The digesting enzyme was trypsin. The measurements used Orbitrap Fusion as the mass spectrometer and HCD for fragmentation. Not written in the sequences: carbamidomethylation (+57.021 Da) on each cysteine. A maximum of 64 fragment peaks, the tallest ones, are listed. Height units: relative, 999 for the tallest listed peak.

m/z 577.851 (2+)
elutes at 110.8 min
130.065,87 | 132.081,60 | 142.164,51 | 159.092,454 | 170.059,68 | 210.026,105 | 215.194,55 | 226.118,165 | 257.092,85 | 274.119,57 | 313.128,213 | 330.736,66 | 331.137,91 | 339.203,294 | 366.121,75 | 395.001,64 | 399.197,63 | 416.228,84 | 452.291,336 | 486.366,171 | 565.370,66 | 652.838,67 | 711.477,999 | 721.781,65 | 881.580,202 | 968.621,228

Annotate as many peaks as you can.
Imm-W 159.092, internal-PQ 226.118, b2 274.119, b3-H2O 313.128, b3 331.137, internal-IPQ 339.203, y4 486.366, internal-PQLLL 565.370, y6 711.477, y8 881.580, y9 968.621

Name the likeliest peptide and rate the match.
WSGIPQLLLK (99%)

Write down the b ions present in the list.
b2 and b3.